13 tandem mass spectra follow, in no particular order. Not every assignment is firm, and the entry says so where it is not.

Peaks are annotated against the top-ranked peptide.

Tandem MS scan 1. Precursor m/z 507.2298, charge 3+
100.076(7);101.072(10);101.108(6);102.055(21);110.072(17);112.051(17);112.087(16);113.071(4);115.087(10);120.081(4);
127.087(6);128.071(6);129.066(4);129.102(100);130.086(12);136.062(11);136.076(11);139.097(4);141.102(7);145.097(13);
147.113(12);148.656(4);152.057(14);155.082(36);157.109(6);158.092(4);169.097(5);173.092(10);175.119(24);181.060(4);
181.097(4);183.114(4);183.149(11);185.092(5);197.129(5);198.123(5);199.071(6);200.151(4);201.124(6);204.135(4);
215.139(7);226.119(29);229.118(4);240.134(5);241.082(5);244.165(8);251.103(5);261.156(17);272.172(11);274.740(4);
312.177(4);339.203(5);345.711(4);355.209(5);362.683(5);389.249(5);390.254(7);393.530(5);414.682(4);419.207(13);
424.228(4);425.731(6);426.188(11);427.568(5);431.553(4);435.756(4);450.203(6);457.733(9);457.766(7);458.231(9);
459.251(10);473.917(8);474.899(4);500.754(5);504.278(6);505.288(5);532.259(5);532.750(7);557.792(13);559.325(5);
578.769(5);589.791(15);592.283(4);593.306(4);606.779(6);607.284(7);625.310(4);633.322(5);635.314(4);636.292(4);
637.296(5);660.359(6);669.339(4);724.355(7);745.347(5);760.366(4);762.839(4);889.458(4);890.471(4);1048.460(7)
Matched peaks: none made
Proposed peptide: no peptide assigned

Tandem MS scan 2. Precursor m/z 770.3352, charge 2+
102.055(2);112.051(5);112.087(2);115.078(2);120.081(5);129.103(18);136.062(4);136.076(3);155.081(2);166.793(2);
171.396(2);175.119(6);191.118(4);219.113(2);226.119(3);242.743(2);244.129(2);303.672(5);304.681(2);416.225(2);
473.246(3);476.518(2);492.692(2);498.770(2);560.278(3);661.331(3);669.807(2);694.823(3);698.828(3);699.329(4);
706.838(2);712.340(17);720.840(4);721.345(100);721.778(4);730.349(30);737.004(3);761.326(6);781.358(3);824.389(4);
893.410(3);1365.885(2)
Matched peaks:
ion	m/z
y1 +R	175.119
y4 +PGS	416.225
y5 +G	473.246
y6 +S	560.278
y7 +T	661.331
y8 +Y	824.389
b2 +AF	219.113
y9-H3PO4	893.410
b7-H3PO4	781.358
a2	191.118
precursor-H3PO4(2+)	721.345
precursor-H2O(2+)	761.326
internal-GP	155.081
imm. R-NH3	112.087
imm. F	120.081
imm. Y	136.076
Proposed peptide: AFSSRS(ph)YTSGPGSR (55%) or AFSS(ph)RSYTSGPGSR (25%) or AFS(ph)SRSYTSGPGSR (20%)

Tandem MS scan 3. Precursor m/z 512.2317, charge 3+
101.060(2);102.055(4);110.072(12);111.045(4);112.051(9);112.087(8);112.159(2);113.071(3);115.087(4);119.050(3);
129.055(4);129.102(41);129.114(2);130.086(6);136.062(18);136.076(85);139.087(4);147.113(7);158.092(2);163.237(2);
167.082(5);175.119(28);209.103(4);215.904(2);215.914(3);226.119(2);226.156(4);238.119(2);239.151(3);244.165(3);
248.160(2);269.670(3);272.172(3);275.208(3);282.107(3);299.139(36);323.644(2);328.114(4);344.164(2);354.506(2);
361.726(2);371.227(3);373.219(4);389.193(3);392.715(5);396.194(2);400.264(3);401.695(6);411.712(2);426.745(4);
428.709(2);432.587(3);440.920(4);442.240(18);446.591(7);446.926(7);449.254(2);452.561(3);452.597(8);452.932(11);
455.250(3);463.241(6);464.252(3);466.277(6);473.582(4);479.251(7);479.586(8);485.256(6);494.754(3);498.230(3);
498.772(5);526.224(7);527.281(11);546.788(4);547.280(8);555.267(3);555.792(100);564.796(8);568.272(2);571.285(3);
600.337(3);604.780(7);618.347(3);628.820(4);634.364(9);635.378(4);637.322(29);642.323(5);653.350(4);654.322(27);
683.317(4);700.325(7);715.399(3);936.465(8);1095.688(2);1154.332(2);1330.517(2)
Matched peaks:
ion	m/z
y1 +R	175.119
y3 +PK	400.264
y7(2+)	371.227
y12(2+)	604.780
y1-NH3	158.092
y8-H2O(2+)	426.745
y10-H3PO4(2+)	498.772
y11-H3PO4(2+)	527.281
y12-H3PO4(2+)	555.792
y13-H3PO4(2+)	637.322
a2	299.139
precursor-H3PO4(3+)	479.586
internal-PK	226.156
imm. E	102.055
imm. R-NH3	112.087
imm. R	129.114
imm. Y	136.076
Proposed peptide: YYGGGS(ph)EGGRAPKR (99%)

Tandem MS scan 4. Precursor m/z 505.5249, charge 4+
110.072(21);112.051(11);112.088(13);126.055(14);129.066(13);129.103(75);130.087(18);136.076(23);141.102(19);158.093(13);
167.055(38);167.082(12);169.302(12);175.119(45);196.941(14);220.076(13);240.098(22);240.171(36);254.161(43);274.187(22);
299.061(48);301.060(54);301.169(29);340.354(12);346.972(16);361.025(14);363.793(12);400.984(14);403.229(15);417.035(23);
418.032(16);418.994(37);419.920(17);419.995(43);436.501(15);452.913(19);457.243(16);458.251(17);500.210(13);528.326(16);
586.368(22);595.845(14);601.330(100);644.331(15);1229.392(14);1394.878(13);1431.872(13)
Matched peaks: none made
Proposed peptide: not identified

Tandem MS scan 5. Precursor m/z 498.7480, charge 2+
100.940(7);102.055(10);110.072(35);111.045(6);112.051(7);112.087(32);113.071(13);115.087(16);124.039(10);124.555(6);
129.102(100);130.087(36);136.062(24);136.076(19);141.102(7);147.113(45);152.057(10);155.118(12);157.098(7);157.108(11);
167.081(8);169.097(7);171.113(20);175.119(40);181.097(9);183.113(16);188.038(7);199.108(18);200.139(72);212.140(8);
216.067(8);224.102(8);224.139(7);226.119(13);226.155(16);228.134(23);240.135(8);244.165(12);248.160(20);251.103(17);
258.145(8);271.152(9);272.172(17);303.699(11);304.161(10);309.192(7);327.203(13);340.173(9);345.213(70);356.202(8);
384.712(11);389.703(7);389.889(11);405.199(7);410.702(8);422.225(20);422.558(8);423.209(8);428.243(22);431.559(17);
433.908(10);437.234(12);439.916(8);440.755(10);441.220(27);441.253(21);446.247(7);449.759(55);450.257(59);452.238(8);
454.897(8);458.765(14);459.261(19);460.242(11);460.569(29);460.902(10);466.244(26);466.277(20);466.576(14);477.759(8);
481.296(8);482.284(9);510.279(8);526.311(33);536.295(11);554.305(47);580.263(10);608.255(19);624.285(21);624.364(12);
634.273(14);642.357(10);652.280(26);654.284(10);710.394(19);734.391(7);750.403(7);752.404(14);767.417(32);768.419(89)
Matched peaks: none made
Proposed peptide: no reliable match

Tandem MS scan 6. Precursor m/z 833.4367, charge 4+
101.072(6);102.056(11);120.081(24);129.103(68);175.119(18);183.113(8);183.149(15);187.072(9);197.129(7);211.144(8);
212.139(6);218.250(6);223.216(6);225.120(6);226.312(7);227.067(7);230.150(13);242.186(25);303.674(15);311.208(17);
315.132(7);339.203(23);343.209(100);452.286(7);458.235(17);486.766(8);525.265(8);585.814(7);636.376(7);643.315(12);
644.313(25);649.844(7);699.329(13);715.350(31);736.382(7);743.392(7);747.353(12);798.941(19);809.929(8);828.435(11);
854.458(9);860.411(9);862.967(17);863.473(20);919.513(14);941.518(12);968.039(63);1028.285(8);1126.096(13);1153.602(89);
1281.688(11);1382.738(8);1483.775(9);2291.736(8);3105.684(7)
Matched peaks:
ion	m/z
y1 +R	175.119
y3 +PA	343.209
y4 +D	458.235
y5 +W	644.313
y6 +A	715.350
y7 +L	828.435
y8 +L	941.518
y10 +PD	1153.602
y11 +K	1281.688
y12 +T	1382.738
y13 +T	1483.775
y14(2+) +L	798.941
y15(2+) +Q	862.967
y16(2+) +L	919.513
y17(2+) +P	968.039
b2 +KL	242.186
b13(2+)	747.353
y15-NH3(2+)	854.458
b3-H3PO4	311.208
b11-H3PO4(2+)	585.814
b12-H3PO4(2+)	649.844
internal-PL-CO	183.149
internal-GE	187.072
internal-PL	211.144
internal-TK-H2O	212.139
internal-TK	230.150
internal-GEQ	315.132
internal-QPL	339.203
internal-PLQL	452.286
imm. Q	101.072
imm. E	102.056
imm. F	120.081
y15(2+) M+1	863.473
Proposed peptide: KLS(ph)PTKEAFGEQPLQLTTKPDLLAWDPAR (95%)

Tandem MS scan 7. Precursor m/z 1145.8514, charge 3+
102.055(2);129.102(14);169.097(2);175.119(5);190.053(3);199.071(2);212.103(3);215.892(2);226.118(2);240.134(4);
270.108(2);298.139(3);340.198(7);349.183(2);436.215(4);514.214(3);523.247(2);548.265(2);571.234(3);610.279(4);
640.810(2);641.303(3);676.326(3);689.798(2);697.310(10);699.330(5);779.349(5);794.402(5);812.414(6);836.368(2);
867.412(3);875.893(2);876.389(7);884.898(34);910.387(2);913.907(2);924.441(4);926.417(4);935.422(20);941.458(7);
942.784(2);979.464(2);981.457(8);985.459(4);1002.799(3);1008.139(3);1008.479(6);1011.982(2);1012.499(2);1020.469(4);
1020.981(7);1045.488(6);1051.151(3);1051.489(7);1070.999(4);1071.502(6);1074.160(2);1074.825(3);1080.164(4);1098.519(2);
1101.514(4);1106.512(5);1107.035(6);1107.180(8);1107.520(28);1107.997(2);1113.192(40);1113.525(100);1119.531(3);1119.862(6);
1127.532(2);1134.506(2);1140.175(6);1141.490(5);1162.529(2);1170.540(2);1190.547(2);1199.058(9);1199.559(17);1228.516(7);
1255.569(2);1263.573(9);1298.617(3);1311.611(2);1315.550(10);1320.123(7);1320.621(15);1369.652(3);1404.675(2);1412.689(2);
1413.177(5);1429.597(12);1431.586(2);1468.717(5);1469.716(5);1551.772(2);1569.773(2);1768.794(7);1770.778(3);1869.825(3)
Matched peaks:
ion	m/z
y1 +R	175.119
y3 +SS	349.183
y4 +S	436.215
y5 +S	523.247
y6 +S	610.279
y7 +S	697.310
y9 +GI	867.412
y10 +G	924.441
y11 +G	981.457
y12 +C(cam)	1141.490
y13 +S	1228.516
y14 +S	1315.550
y15 +N	1429.597
y16(2+) +K	779.349
y17(2+) +N	836.368
y18 +P	1768.794
y18(2+)	884.898
y19 +T	1869.825
y19(2+)	935.422
y21(2+) +AV	1020.469
y22(2+) +T	1070.999
y23(2+) +A	1106.512
y24(2+) +Q	1170.540
y25(2+) +G	1199.058
y26(2+) +E	1263.573
y27(2+) +L	1320.123
y29(2+) +GK	1412.689
b8	910.387
y18-H2O(2+)	875.893
y18-NH3(2+)	876.389
y19-H2O(2+)	926.417
y25-NH3(2+)	1190.547
y27-NH3(2+)	1311.611
b2-H3PO4	169.097
b3-H3PO4	298.139
b5-H3PO4	514.214
b7-H3PO4	699.330
b8-H3PO4	812.414
b9-H3PO4	941.458
b13-H3PO4	1298.617
b13-H2O(2+)	689.798
b14-H3PO4	1369.652
b15-H3PO4	1468.717
b16-H3PO4	1569.773
precursor-H3PO4(3+)	1113.192
precursor-NH3(3+)	1140.175
internal-PN	212.103
internal-PNK	340.198
imm. E	102.055
y21(2+) M+1	1020.981
y22(2+) M+1	1071.502
precursor-H3PO4(3+) M+1	1113.525
y25(2+) M+1	1199.559
y27(2+) M+1	1320.621
y29(2+) M+1	1413.177
b15-H3PO4 M+1	1469.716
Proposed peptide: VS(ph)ESEGKLEGQATAVTPNKNSSC(cam)GGGISSSSSSR (70%) or VSES(ph)EGKLEGQATAVTPNKNSSC(cam)GGGISSSSSSR (30%)

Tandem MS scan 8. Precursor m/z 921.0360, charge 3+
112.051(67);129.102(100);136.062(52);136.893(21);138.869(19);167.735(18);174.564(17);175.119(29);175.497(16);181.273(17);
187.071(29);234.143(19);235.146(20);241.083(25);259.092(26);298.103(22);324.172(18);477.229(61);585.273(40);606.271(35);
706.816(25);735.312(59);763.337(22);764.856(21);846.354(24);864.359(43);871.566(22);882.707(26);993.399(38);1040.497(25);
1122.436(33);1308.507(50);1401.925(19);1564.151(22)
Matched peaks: none made
Proposed peptide: unknown

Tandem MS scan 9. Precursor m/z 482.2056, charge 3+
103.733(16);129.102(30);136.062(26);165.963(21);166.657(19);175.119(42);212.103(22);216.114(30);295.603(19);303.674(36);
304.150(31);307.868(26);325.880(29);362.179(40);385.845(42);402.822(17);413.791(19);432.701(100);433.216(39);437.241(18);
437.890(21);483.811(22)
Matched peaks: none made
Proposed peptide: none found

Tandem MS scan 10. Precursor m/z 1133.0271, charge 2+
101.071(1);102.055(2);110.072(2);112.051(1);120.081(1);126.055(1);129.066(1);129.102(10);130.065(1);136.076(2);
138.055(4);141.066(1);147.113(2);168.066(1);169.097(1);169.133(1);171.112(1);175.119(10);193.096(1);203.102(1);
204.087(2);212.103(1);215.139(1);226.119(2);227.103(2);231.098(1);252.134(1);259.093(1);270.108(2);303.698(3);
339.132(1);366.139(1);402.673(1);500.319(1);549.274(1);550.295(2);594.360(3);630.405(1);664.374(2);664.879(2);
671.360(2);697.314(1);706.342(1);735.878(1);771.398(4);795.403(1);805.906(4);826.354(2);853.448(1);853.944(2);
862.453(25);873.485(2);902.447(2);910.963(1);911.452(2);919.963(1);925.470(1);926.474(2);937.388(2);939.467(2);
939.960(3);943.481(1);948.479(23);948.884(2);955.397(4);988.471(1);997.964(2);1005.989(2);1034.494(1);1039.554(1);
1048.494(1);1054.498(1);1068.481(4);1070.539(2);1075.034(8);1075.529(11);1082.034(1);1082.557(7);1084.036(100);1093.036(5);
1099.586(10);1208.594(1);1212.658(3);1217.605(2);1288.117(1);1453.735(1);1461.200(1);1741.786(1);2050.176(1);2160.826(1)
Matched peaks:
ion	m/z
y1 +R	175.119
y5	630.405
y7 +NE	873.485
y9 +PE	1099.586
y10 +I	1212.658
y11(2+) +E	671.360
y12(2+) +E	735.878
y13(2+) +A	771.398
y15(2+) +LS(ph)	911.452
y9-NH3	1082.557
y12-NH3	1453.735
y14-H3PO4(2+)	805.906
y15-H3PO4(2+)	862.453
y15-H2O(2+)	902.447
y16-H3PO4(2+)	919.963
y17-H3PO4(2+)	948.479
y17-H2O(2+)	988.471
y18-H3PO4(2+)	1005.989
y19-H3PO4(2+)	1034.494
b8-H3PO4	697.314
b9-H3PO4	826.354
b10-H3PO4	955.397
b11-H3PO4	1068.481
a2	129.102
precursor-H3PO4(2+)	1084.036
internal-PE	227.103
internal-EE-CO	231.098
internal-EE	259.093
imm. E	102.055
Proposed peptide: VGDGDLS(ph)AEEIPENEVSLRR (99%)

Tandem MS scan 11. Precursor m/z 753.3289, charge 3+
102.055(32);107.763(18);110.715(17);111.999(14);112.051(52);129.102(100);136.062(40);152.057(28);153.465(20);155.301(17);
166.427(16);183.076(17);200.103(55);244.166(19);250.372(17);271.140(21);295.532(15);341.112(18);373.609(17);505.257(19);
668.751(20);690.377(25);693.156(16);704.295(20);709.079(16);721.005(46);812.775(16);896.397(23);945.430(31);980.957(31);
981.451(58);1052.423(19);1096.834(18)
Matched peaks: none made
Proposed peptide: none found

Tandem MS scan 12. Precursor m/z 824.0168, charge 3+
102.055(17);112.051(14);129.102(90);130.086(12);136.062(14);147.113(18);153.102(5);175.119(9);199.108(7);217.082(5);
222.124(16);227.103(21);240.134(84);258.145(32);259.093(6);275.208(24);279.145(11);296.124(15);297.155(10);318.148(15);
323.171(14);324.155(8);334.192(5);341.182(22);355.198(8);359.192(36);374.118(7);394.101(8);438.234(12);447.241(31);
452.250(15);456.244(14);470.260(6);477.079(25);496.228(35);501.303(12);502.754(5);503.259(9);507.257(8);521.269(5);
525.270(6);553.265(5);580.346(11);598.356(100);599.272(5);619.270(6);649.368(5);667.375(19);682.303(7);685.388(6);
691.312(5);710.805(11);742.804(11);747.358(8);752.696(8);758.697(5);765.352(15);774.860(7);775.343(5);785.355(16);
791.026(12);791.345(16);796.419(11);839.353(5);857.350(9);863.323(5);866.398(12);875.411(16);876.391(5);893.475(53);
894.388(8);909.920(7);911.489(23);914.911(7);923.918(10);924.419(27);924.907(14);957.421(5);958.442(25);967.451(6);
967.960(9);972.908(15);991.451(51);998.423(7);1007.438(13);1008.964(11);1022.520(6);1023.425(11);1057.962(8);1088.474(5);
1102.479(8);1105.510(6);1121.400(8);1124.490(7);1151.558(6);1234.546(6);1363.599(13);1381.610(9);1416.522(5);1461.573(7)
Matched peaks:
ion	m/z
y1 +K	147.113
y2 +K	275.208
y4 +PE	501.303
y5 +P	598.356
y6 +S(ph)	765.352
y7 +E	894.388
y8 +P	991.451
y8(2+)	496.228
b2 +EK	258.145
b3 +T	359.192
b4 +P	456.244
y1-H2O	129.102
y1-NH3	130.086
y5-H2O	580.346
y6-H3PO4	667.375
y6-H3PO4(2+)	334.192
y7-H3PO4	796.419
y7-H2O	876.391
y8-H3PO4	893.475
y8-H3PO4(2+)	447.241
y9-H3PO4	1022.520
y9-H2O	1102.479
y10-H3PO4	1151.558
y15-H3PO4(2+)	875.411
y17-H3PO4(2+)	1007.438
y18-H3PO4(2+)	1057.962
b2-H2O	240.134
b3-H2O	341.182
b4-H2O	438.234
b5-H3PO4	525.270
b9-H2O	1088.474
b12-H3PO4	1381.610
b12-H2O	1461.573
b12-H3PO4(2+)	691.312
a1	102.055
internal-TP	199.108
internal-EP	227.103
internal-EE	259.093
internal-PPE	324.155
internal-PKE	355.198
internal-EED	374.118
internal-PES(ph)	394.101
internal-PPEK	452.250
internal-PKEED	599.272
Proposed peptide: EKTPS(ph)PKEEDEEPES(ph)PPEKK (95%)

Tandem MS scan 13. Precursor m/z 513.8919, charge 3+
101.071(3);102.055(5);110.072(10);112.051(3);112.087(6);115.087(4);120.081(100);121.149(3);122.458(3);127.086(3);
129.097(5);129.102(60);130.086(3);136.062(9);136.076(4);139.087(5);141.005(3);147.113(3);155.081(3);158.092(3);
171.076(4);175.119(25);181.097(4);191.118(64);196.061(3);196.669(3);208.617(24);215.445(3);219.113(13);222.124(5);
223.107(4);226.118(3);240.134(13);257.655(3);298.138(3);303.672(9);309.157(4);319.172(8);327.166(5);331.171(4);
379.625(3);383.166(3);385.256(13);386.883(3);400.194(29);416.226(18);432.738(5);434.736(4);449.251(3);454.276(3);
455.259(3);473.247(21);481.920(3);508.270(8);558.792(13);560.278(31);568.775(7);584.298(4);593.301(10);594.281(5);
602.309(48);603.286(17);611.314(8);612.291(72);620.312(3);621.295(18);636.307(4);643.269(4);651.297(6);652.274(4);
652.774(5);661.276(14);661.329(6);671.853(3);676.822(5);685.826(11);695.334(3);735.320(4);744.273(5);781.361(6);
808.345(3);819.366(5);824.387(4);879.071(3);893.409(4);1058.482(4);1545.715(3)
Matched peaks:
ion	m/z
y1 +R	175.119
y3 +GS	319.172
y4 +P	416.226
y4(2+)	208.617
y5 +G	473.247
y6 +S	560.278
y7 +T	661.329
y8 +Y	824.387
y12(2+)	661.276
b2 +AF	219.113
y1-NH3	158.092
y9-H3PO4	893.409
y11-H3PO4(2+)	568.775
y12-H3PO4(2+)	612.291
y12-H2O(2+)	652.274
y13-H3PO4(2+)	685.826
b7-H3PO4	781.361
a2	191.118
internal-GP-CO	127.086
internal-GP	155.081
internal-SSR	331.171
imm. R-NH3	112.087
imm. F	120.081
imm. Y	136.076
y12-H2O(2+) M+1	652.774
Proposed peptide: AFSSRS(ph)YTSGPGSR (55%) or AFSS(ph)RSYTSGPGSR (35%)

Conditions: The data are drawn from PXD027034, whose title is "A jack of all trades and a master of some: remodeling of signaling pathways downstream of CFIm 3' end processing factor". The biological material was derived from Homo sapiens. Data were collected on Q Exactive HF.